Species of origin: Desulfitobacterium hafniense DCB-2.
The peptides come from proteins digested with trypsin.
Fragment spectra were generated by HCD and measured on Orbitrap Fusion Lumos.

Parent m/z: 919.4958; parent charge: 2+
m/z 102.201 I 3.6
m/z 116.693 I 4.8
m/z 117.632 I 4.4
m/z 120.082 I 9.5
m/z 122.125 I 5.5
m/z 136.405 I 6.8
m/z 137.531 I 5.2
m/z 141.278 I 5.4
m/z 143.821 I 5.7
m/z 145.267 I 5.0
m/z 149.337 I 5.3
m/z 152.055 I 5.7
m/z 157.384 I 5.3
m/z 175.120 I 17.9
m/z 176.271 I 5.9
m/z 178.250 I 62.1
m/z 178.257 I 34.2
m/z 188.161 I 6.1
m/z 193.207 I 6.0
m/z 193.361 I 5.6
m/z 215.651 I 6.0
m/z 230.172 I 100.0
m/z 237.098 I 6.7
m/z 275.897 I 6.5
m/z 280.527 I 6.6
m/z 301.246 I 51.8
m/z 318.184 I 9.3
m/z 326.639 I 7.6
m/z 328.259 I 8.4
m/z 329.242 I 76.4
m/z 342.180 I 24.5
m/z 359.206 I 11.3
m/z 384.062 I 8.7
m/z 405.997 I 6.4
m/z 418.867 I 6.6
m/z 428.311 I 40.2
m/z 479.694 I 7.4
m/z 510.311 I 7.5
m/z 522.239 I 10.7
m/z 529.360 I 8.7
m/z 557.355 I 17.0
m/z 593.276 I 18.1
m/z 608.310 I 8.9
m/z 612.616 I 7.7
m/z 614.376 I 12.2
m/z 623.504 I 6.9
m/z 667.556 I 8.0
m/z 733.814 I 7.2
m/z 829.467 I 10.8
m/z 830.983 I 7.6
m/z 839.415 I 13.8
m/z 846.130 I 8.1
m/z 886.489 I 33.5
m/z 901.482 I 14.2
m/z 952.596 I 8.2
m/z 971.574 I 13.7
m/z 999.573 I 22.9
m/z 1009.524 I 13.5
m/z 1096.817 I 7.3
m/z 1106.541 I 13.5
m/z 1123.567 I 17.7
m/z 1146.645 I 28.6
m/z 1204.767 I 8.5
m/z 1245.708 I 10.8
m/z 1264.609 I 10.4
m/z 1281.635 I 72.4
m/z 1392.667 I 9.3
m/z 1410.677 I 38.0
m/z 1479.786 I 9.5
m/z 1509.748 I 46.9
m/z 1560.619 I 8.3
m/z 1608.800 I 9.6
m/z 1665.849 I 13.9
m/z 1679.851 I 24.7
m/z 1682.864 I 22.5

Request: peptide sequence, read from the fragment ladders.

The neutral mass is 1836.977 Da for the 2+ precursor at m/z 919.4958.

y ions read from the C-terminal end; the starting point is water plus a proton (19.018):
y1 175.120: +156.102 = R
y3 359.206: +184.086 = tentatively P + S, order unknown
y4 522.239: +163.033 = M(+31.99)
y5 593.276: +71.037 = A
y7 839.415: +246.139 = tentatively F + V, order unknown
y9 1009.524: +170.109 = tentatively A + V, or G + L/I, order unknown
y10 1123.567: +114.043 = N
y12 1281.635: +158.068 = tentatively A + S, or G + T, order unknown
y13 1410.677: +129.042 = E
y14 1509.748: +99.071 = V
Going from the last y ion to the whole peptide (MH+): 328.24 = V with the terminal +229.16

b ions: N-terminus first, starting mass one proton (1.007):
b1 329.242: +328.235 = V with the terminal +229.16
b2 428.311: +99.069 = V
b3 557.355: +129.044 = E
b4 614.376: +57.021 = G
b6 829.467: +215.091 = tentatively N + T, or Q + S, order unknown
b7 886.489: +57.022 = G
b8 999.573: +113.084 = L/I
b9 1146.645: +147.072 = F
b10 1245.708: +99.063 = V
b12 1479.786: +234.078 = tentatively M(+15.99) + S, order unknown
MH+ less water exceeds the last b ion by 340.19, corresponding to an unread stretch

Given the precursor mass, the b ion at 614.376 and the y ion at 1123.567 break bonds that are 101.05 apart: T

Reading, N- to C-terminus: [+229.1629]-VVEGTNGLFVAM[+31.9898]{184.086}R (unresolved stretches are given as masses). L = Leu or Ile.

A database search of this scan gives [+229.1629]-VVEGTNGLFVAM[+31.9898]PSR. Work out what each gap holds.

184.086 = PS (calculated 184.085)
The whole peptide comes to 1836.961 Da, against 1836.977 measured.

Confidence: high
Ions assigned: y1 at 175.120 | y3 at 359.206 | y4 at 522.239 | y5 at 593.276 | y7 at 839.415 | y9 at 1009.524 | y10 at 1123.567 | y12 at 1281.635 | y13 at 1410.677 | y14 at 1509.748 | b1 at 329.242 | b2 at 428.311 | b3 at 557.355 | b4 at 614.376 | b6 at 829.467 | b7 at 886.489 | b8 at 999.573 | b9 at 1146.645 | b10 at 1245.708 | b12 at 1479.786 | y3-NH3 at 342.180 | y10-NH3 at 1106.541 | y12-NH3 at 1264.609 | y13-H2O at 1392.667 | a1 at 301.246 | a3 at 529.360 | a8 at 971.574 | GLF internal at 318.184 | Imm-F at 120.082 | intact tag at 230.172